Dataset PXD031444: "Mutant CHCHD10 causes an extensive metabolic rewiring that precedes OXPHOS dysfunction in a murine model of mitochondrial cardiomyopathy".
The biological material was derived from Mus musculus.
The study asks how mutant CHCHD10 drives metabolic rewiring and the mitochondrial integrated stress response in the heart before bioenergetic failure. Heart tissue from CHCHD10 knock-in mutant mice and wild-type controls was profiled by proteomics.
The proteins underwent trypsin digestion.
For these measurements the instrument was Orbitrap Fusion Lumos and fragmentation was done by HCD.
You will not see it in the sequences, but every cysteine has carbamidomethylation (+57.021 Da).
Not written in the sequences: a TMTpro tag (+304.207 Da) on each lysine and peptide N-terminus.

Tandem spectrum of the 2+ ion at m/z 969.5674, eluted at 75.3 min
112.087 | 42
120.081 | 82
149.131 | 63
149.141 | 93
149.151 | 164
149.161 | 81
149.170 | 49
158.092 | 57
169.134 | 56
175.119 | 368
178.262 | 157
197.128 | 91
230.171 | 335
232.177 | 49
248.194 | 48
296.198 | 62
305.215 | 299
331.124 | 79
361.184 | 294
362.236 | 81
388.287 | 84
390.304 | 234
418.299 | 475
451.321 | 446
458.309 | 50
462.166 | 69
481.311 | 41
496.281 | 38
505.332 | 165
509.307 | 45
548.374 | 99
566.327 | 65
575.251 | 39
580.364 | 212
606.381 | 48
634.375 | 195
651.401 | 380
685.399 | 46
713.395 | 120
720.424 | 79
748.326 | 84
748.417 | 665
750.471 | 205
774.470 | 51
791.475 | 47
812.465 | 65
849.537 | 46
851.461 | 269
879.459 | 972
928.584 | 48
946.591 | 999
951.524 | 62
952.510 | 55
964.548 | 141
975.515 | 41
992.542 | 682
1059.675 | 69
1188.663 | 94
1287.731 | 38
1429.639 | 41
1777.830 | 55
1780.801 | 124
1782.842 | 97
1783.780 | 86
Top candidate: ISENMIPVVAEK
Est. probability: 0.99
Other possibilities: none close
PTMs: only the fixed ones
Formula: C74[13C]14H150N16[15N]4O25S
Calculated mass: 1937.1153 Da
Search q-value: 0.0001
Species: Mus musculus
Residues whose order the peaks leave open: none
Ion assignments:
y(1)	451.321
y(2)	580.364
y(3)	651.401
y(4)	750.471
y(5)	849.537
y(6)	946.591
y(7)	1059.675
b(1)	418.299
b(2)	505.332
b(3)	634.375
b(4)	748.417
b(5)	879.459
b(6)	992.542
b(8)	1188.663
b(9)	1287.731
y(6)-H2O	928.584
b(6)-NH3	975.515
a(1)	390.304
a(3)	606.381
a(4)	720.424
a(5)	851.461
a(6)	964.548
internal PV-CO	169.134
internal PV	197.128
internal PVV	296.198
internal SEN	331.124
internal SENM	462.166
internal PVVAE	496.281
intact tag	305.215
Probably co-isolated: GFGFVTFENSADADR, charge 2, m/z 968.97; its peaks: y(1) 175.119, y(3) 361.184, b(2) 509.307, b(3) 566.327, b(4) 713.395, y(7) 748.326, b(5) 812.465